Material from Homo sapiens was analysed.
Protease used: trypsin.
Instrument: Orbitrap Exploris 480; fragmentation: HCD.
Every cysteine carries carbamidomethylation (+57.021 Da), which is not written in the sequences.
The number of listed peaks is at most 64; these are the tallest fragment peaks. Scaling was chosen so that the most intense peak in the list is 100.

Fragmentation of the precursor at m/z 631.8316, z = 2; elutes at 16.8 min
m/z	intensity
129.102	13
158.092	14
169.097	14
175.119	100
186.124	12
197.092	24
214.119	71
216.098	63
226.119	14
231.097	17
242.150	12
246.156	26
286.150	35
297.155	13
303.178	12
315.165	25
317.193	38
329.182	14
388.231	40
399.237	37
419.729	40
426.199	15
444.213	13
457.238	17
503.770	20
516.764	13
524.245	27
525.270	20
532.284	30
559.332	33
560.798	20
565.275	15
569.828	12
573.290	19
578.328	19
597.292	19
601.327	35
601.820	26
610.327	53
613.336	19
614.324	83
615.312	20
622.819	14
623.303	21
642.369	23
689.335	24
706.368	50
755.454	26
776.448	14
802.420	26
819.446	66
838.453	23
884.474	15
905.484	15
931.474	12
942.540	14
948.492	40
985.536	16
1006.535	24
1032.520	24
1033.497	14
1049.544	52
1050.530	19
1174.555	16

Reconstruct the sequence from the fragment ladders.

Since the precursor at m/z 631.8316 has charge 2+, its neutral mass is 1261.649 Da.

Series: y; read from: C-terminus; start: water plus a proton (19.018):
y1 175.119: +156.101 = R
y2 246.156: +71.037 = A
y3 317.193: +71.037 = A
y4 388.231: +71.038 = A
y5 559.332: +171.101 = K(+43.01)
y6 706.368: +147.036 = M(+15.99)
y7 819.446: +113.078 = L/I
y8 948.492: +129.046 = E
y9 1049.544: +101.052 = T
The last y ion falls 213.11 short of MH+, which corresponds to a gap consistent with G + R, or N + V

b series (read from the N-terminus; start 1.007, a proton):
b2 214.119: +213.112 = a gap consistent with G + R, or N + V
b3 315.165: +101.046 = T
b4 444.213: +129.048 = E

Reading, N- to C-terminus: <gap 213.112>TELM[+15.9949]K[+43.0058]AAAR (unresolved stretches are given as masses). Each L may be isoleucine.

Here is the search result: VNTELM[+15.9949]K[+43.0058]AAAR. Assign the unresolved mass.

VN weighs 213.111, for the gap of 213.112.
Its calculated mass is 1261.645 Da, and the precursor gives 1261.649.

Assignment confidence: probable, 90%
Labelled peaks: 175.119 y1 | 214.119 b2 | 819.446 y7 | 216.098 internal NT | 1049.544 y9 | 706.368 y6 | 948.492 y8 | 388.231 y4 | 317.193 y3 | 559.332 y5 | 755.454 y7-CH4SO | 802.420 y7-NH3 | 246.156 y2 | 315.165 b3 | 1032.520 y9-NH3 | 689.335 y6-NH3 | 197.092 b2-NH3 | 642.369 y6-CH4SO | 525.270 y9^2 | 573.290 y10-H2O^2 | 231.097 internal TE | 985.536 y9-CH4SO | 426.199 b4-H2O | 622.819 p-H2O^2 | 158.092 y1-NH3 | 516.764 y9-NH3^2 | 444.213 b4 | 297.155 b3-H2O | 931.474 y8-NH3 | 186.124 a2